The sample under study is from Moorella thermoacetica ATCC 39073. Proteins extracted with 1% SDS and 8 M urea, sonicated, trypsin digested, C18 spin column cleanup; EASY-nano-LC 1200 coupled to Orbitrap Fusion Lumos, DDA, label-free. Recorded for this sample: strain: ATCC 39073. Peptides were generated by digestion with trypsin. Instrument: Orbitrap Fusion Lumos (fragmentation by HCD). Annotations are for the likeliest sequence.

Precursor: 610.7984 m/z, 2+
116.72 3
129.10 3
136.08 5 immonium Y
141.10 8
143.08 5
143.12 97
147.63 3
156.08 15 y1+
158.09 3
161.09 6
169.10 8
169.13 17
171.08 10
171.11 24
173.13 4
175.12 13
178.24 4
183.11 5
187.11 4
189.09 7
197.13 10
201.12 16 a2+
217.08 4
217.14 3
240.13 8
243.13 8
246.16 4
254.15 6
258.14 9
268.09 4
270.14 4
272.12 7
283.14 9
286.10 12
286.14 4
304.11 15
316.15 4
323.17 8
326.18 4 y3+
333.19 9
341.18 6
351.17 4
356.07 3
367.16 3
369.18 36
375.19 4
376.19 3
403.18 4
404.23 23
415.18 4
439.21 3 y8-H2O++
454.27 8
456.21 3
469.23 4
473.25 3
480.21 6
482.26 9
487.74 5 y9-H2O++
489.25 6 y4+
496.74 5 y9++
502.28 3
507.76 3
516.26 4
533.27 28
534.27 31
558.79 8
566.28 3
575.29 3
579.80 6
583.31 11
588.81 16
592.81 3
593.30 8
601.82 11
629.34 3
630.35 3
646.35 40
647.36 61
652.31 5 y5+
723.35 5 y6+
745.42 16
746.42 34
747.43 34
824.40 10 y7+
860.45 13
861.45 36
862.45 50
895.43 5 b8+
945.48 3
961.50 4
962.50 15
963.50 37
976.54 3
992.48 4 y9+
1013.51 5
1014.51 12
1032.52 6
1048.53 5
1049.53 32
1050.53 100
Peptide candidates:
  EVPATAYYGIH [more likely than not]